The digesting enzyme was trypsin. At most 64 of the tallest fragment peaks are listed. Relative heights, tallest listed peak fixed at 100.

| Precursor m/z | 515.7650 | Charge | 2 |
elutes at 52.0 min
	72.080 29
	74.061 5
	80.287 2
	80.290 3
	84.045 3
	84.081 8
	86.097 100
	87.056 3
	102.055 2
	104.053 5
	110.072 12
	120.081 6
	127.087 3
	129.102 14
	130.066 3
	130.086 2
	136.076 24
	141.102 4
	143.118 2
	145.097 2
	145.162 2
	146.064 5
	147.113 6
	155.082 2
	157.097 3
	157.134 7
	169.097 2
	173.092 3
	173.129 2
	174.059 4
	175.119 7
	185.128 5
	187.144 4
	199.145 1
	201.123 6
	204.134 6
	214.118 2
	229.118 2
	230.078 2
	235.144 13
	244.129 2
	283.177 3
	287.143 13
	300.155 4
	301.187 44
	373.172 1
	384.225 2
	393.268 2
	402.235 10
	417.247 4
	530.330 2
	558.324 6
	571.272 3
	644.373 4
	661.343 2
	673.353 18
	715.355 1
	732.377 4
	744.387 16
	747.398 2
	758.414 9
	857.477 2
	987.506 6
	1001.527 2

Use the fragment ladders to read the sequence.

The precursor, m/z 515.7650 with charge state 2+, has neutral mass 1029.515 Da.

y ladder (C-terminus first), start = water + proton (19.018):
y1 147.113: +128.095 = K
y2 204.134: +57.021 = G
y3 301.187: +97.053 = P
y4 402.235: +101.048 = T
y? 558.324: +156.089 = possibly R, or G + V (order not shown)
y? 673.353: +115.029 = D
y? 744.387: +71.034 = A
y? 857.477: +113.090 = L/I
Last y ion to MH+: 173.05 = M with the terminal +42.01

b series (read from the N-terminus; start 1.007, a proton):
b1 174.059: +173.052 = M with the terminal +42.01
b2 287.143: +113.084 = L/I

The steps fix [+42.0106]-MLAD[gap 156.089]TPGK, where a mass stands for residues that they leave open. Leu and Ile weigh the same, so both are written L.

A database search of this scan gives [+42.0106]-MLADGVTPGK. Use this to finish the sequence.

GV accounts for the 156.089 gap (calc. 156.090).
The peptide's calculated mass is 1029.516 Da.

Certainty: near certain, 99%
Ion assignments: 72.08 = imm(V) | 74.06 = imm(T) | 84.08 = imm(K-NH3) | 86.10 = imm(L/I) | 104.05 = imm(M) | 127.09 = int PG-CO | 129.10 = y1-H2O | 130.09 = y1-NH3 | 146.06 = a1 | 147.11 = y1 | 155.08 = int PG | 157.10 = int GV | 157.13 = int LA-CO | 173.13 = int VT-CO | 174.06 = b1 | 185.13 = int LA | 201.12 = int VT | 204.13 = y2 | 283.18 = y3-H2O | 287.14 = b2 | 300.16 = int LAD | 301.19 = y3 | 373.17 = int DGVT | 384.23 = y4-H2O | 402.24 = y4 | 558.32 = y6 | 673.35 = y7 | 744.39 = y8 | 857.48 = y9